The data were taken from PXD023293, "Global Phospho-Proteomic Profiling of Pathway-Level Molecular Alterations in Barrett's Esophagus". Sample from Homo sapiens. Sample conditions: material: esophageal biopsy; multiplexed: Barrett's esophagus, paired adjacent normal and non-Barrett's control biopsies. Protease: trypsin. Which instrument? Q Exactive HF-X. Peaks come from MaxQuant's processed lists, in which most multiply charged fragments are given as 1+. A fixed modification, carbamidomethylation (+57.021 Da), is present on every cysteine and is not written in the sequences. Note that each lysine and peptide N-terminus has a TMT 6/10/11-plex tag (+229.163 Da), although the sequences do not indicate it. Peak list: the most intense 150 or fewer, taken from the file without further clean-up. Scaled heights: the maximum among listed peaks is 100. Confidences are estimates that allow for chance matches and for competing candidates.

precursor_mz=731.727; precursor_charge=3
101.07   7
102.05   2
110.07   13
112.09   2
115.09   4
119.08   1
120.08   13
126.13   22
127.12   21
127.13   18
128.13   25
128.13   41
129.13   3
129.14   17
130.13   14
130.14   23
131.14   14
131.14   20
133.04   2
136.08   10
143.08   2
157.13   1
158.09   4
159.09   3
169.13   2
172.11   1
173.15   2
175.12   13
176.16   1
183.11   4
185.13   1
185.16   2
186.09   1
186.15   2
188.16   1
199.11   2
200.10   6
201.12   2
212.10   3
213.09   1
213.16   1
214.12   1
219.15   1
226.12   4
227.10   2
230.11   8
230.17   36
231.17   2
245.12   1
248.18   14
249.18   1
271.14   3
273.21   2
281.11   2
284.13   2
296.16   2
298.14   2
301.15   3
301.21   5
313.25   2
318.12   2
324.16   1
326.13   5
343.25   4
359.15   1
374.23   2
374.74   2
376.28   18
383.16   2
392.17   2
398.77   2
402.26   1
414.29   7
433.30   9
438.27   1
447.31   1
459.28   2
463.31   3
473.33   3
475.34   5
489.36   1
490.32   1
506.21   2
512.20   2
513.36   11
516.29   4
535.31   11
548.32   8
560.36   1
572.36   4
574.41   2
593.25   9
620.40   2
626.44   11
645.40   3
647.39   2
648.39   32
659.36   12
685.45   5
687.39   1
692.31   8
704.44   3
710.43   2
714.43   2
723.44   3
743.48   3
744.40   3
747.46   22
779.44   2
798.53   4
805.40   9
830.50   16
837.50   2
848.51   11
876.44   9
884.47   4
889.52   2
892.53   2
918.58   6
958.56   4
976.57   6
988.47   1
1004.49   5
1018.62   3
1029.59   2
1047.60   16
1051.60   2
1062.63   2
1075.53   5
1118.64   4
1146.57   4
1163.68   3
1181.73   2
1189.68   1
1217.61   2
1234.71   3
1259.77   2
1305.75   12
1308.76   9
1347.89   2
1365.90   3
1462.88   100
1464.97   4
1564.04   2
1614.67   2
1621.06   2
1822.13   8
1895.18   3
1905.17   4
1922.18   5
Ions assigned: 175.12 y1; 392.17 y3; 506.21 y4; 593.25 y5; 692.31 y6; 805.40 y7; 876.44 y8; 1004.49 y9; 1075.53 y10; 1146.57 y11; 1217.61 y12; 535.31 b3; 648.39 b4; 747.46 b5; 848.51 b6; 976.57 b7; 1047.60 b8; 1118.64 b9; 1189.68 b10; 158.09 y1-17; 318.12 y2-17; 830.50 b6-18; 958.56 b7-18; 1029.59 b8-18; 620.40 a4; 214.12 internal AAA; 271.14 internal QAA; 301.15 internal TQA; 101.07 imm(Q); 112.09 imm(R-17); 120.08 imm(F); 133.04 imm(C(cam)); 230.17 intact tag; 126.13 tag reporter; 127.12 tag reporter; 127.13 tag reporter; 128.13 tag reporter; 128.13 tag reporter; 129.13 tag reporter; 129.14 tag reporter; 130.13 tag reporter; 130.14 tag reporter; 131.14 tag reporter; 131.14 tag reporter; 231.17 intact tag isotope
Possible peptides: {"GTFLVTQAAAQALVSNGCR": 0.99}
PTMs: only the fixed ones; Monoisotopic mass: 2192.1575 Da; Matched intensity: 51%; Bond coverage: 15 of 18; Source protein: (3R)-3-hydroxyacyl-CoA dehydrogenase (HSD17B8, Q92506); Position in protein: 130-148; Organism: Homo sapiens